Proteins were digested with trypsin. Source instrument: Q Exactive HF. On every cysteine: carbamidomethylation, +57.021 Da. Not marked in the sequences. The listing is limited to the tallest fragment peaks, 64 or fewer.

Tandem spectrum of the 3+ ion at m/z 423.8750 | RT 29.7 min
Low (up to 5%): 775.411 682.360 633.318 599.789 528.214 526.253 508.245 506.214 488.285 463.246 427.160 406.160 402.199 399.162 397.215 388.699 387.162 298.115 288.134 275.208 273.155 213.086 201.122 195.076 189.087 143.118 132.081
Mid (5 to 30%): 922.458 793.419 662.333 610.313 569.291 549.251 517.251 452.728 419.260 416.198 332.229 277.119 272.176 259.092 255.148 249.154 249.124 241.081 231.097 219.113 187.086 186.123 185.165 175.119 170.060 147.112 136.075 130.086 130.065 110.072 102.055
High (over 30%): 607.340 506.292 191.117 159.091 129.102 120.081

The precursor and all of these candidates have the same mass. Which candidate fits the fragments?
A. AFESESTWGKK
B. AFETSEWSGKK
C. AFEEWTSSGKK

Option: C; peptide: AFEEWTSSGKK. b and y ions that find a matching peak: 7 for A, 8 for B and 12 for C.

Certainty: firm, 99%
Peak assignments:
102.055: immonium E
120.081: immonium F
129.102: y1-H2O
130.086: y1-NH3
147.112: y1
159.091: immonium W
186.123: internal GK
189.087: internal TS
191.117: a2
219.113: b2
231.097: internal EE-CO
241.081: internal EE-H2O
249.124: internal FE-CO
259.092: internal EE
273.155: internal SGK
275.208: y2
277.119: internal FE
288.134: internal WT
332.229: y3
388.699: y7-NH3 2+
397.215: y7 2+
406.160: internal FEE
419.260: y4
452.728: y8-H2O 2+
488.285: y5-H2O
506.292: y5
517.251: y9-H2O 2+
526.253: y9 2+
599.789: y10 2+
607.340: y6
775.411: y7-H2O
793.419: y7
922.458: y8